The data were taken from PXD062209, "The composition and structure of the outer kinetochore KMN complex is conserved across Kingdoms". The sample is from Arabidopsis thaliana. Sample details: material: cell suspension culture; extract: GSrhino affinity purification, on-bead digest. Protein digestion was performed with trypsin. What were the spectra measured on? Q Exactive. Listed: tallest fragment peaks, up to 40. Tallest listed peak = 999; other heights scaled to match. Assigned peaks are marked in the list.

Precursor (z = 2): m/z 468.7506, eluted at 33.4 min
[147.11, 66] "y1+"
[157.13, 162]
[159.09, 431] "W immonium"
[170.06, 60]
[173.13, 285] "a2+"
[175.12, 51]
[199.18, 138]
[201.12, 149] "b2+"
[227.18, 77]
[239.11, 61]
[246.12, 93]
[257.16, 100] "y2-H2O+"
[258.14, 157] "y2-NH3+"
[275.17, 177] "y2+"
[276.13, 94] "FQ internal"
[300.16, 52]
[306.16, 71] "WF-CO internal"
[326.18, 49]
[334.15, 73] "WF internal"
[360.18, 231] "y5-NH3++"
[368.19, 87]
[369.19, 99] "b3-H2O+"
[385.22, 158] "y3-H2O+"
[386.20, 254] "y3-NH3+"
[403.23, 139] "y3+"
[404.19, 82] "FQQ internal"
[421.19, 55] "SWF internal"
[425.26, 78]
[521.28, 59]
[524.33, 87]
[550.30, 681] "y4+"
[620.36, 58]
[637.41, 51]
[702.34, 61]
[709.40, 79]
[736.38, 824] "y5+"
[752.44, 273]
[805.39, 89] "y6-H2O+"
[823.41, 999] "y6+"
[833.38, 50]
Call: LSWFQQK
Match confidence: confident
Modified residues: none | Calculated monoisotopic mass: 935.4865 Da | Error: +0.2 ppm | Explained intensity: 76% | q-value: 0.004 | Neutral mass: 935.487 Da | Order not fixed by the main ion series: none